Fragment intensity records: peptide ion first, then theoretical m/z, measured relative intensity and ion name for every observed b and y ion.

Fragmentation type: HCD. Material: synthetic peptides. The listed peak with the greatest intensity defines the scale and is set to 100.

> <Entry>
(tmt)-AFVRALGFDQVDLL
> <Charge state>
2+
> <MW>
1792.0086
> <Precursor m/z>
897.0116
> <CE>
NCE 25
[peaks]
(774.92, 100) b12^2+
(831.46, 58) b13^2+
(603.85, 37) b9^2+
(717.41, 17) b11^2+
(667.87, 7) b10^2+
(887.57, 4) b6
(245.19, 3) y2
(301.21, 3) b1
(587.34, 3) y5
(1206.68, 3) b9
(1091.66, 2) b8
(448.28, 1) b2
(546.33, 1) b8^2+
(906.46, 1) y8
(1334.74, 1) b10
(1345.75, 1) y12
(1433.81, 1) b11
(1492.82, 1) y13

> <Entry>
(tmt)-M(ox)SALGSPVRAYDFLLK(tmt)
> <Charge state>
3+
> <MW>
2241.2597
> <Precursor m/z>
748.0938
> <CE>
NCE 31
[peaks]
(747.38, 100) b12^2+
(749.51, 100) y4
(376.28, 40) y1
(890.02, 20) y14^2+
(933.54, 20) y15^2+

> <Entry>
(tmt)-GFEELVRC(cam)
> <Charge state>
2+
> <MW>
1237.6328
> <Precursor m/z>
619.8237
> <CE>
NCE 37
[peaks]
(692.35, 100) b4
(805.43, 72) b5
(530.80, 44) b7^2+
(563.30, 38) b3
(179.05, 29) y1
(547.30, 26) y4
(904.50, 25) b6
(287.19, 18) b1
(676.34, 18) y5
(434.26, 14) b2
(335.15, 11) y2
(952.46, 7) y7

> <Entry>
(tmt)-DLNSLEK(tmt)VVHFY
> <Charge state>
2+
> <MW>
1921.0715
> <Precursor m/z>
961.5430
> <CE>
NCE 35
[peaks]
(797.47, 100) b10^2+
(728.94, 95) b9^2+
(679.41, 93) b8^2+
(629.87, 61) b7^2+
(345.20, 48) b1
(871.01, 35) b11^2+
(466.21, 24) y3
(901.48, 20) b6
(1357.81, 16) b8
(1258.74, 15) b7
(1456.88, 15) b9
(458.28, 14) b2
(572.32, 13) b3
(659.36, 11) b4
(1021.60, 10) y6
(772.44, 9) b5
(329.15, 7) y2
(1577.89, 7) y11
(565.28, 5) y4
(664.35, 5) y5
(789.45, 5) y11^2+

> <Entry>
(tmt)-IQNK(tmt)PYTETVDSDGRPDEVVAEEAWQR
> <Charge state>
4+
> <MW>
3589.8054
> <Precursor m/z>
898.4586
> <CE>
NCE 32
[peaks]
(821.40, 100) y14^2+
(975.51, 65) b13^2+
(792.41, 39) b17^3+
(874.49, 35) b11^2+
(922.43, 30) y16^2+
(471.81, 26) b4^2+
(1216.60, 22) y10
(721.72, 17) b15^3+
(175.12, 13) y1
(343.25, 13) b1
(560.29, 13) y4
(716.91, 13) b8^2+
(889.42, 13) y7
(1011.18, 13) b23^3+
(471.31, 9) b2
(601.87, 9) b6^2+
(689.34, 9) y5
(767.44, 9) b9^2+
(835.43, 9) b18^3+
(901.47, 9) b20^3+
(968.17, 9) b22^3+
(988.48, 9) y8
(1034.86, 9) b24^3+
(1083.53, 9) y26^3+
(1087.55, 9) y9
(1325.11, 9) y23^2+
(1428.68, 9) y12
(652.39, 4) b7^2+
(816.97, 4) b10^2+
(868.45, 4) b19^3+
(925.15, 4) b21^3+
(979.95, 4) y17^2+
(1029.48, 4) y18^2+
(1195.05, 4) y21^2+

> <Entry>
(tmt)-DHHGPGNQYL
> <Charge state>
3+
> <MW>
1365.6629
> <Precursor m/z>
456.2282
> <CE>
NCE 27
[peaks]
(536.76, 100) b8^2+
(537.27, 53) y4
(472.73, 29) b7^2+
(618.29, 15) b9^2+
(132.10, 12) y1
(619.32, 9) b3
(295.17, 7) y2
(482.26, 6) b2
(345.20, 5) b1
(415.71, 3) b6^2+
(676.34, 3) b4
(338.67, 1) b4^2+